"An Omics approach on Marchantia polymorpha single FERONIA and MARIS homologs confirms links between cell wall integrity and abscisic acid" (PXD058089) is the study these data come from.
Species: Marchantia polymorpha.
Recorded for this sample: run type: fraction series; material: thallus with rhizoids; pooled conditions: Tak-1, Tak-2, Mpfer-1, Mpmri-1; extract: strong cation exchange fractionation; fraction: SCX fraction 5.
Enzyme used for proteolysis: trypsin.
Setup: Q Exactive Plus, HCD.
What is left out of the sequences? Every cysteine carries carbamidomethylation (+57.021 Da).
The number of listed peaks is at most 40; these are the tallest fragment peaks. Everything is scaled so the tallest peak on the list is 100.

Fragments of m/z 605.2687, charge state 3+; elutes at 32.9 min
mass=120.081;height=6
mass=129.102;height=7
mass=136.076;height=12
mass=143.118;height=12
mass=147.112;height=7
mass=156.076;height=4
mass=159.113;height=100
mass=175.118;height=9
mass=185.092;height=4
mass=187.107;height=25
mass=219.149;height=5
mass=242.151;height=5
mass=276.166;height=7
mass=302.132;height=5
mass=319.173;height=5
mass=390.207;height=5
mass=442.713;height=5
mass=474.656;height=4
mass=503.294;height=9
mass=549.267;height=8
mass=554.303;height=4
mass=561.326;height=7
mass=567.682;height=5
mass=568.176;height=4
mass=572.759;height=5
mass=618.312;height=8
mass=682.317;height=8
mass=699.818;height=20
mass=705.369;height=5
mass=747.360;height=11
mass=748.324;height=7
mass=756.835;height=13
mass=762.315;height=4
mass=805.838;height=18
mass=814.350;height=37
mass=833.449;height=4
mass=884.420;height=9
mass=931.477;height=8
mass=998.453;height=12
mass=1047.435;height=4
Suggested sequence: SVDNGEDVNHEDLAGSR, 99%
Monoisotopic mass: 1812.7874 Da; Mass error: -1.7 ppm; Cleavages seen: 12 of 16; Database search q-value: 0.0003; Source protein: Transmembrane protein (AXG93_786s1250, A0A176WKQ1); Protein positions: 328-344; Taxon: Marchantia polymorpha; Measured neutral mass: 1812.784 Da
Marked peaks: 159.113 = a2, 175.118 = y1, 187.107 = b2, 242.151 = int(LAG), 302.132 = b3, 319.173 = y3, 390.207 = y4, 442.713 = y8(2+), 503.294 = y5, 549.267 = y10(2+), 618.312 = y6, 699.818 = y13(2+), 747.360 = y7, 748.324 = b14(2+), 756.835 = y14(2+), 805.838 = y15-NH3(2+), 814.350 = y15(2+), 884.420 = y8, 998.453 = y9